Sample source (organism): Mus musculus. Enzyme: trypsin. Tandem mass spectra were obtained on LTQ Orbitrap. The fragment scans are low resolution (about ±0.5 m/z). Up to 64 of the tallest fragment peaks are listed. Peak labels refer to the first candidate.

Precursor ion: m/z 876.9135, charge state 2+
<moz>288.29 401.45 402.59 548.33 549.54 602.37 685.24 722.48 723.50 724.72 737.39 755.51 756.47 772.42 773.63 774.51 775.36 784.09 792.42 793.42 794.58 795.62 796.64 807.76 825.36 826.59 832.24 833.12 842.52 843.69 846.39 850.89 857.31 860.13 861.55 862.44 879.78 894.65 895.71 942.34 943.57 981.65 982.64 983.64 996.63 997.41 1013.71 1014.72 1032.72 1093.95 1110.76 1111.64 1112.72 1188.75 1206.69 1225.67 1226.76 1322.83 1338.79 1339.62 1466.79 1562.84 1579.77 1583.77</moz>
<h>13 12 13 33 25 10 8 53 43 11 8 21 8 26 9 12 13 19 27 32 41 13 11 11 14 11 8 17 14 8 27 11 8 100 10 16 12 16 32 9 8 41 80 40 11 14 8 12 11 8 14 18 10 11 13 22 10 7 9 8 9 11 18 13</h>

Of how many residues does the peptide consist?
Its length is 15 residues.

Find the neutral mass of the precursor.
1751.812 Da, calculated as (m/z − 1.00728) × 2.

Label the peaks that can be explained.
722.48 -> y5+, 981.65 -> y8+, 548.33 -> y4+, 793.42 -> y6+, 772.42 -> b7+, 755.51 -> b7-NH3+, 894.65 -> y7+, 1110.76 -> y9+, 842.52 -> b8-NH3+, 288.29 -> y2+, 1206.69 -> y10-H2O+, 401.45 -> y3+, 1338.79 -> y11+, 942.34 -> b9-H2O+, 756.47 -> b7-NH3+ iso1, 843.69 -> b8-NH3+ iso1, 1339.62 -> y11+ iso1, 1013.71 -> b10-H2O+

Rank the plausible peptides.
AVDENNESTAC(+71.04)FLIR
How sure: fairly confident
Not ruled out: nothing close